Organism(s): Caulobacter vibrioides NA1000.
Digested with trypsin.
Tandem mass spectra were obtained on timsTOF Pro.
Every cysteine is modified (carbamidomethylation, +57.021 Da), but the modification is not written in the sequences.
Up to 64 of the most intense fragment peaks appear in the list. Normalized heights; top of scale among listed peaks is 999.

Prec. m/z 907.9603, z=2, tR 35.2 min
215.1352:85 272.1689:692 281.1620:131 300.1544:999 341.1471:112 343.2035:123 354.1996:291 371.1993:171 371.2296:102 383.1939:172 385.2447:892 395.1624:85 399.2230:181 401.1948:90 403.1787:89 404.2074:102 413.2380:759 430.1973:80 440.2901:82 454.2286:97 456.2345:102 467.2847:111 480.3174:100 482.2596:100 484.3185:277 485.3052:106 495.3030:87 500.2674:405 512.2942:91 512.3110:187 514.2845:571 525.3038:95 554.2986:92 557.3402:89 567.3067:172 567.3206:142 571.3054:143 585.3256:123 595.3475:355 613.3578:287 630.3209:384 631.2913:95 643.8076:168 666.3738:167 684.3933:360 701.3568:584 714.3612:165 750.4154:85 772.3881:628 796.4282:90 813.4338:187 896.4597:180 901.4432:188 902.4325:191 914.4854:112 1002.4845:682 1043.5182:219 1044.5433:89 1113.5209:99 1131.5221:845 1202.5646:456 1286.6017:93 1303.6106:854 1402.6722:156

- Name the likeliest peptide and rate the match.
  LADIVTAETEAADTAAPR (99%)

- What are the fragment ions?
  - 272.1689: y2
- 343.2035: y3
- 630.3209: y6
- 701.3568: y7
- 772.3881: y8
- 901.4432: y9
- 1002.4845: y10
- 1131.5221: y11
- 1202.5646: y12
- 1303.6106: y13
- 1402.6722: y14
- 300.1544: b3
- 413.2380: b4
- 512.3110: b5
- 613.3578: b6
- 684.3933: b7
- 813.4338: b8
- 914.4854: b9
- 1043.5182: b10
- 1113.5209: y11-H2O
- 1286.6017: y13-NH3
- 643.8076: y13-NH3(2+)
- 595.3475: b6-H2O
- 666.3738: b7-H2O
- 896.4597: b9-H2O
- 385.2447: a4
- 399.2230: internal ADIV
- 403.1787: internal TAET

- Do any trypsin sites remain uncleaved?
  Missed sites: 0.

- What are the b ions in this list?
  b3, b4, b5, b6, b7, b8, b9 and b10.

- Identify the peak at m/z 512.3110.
  The peak at m/z 512.3110 is the ion b5, which here means the first 5 residues (LADIV), charge 1+.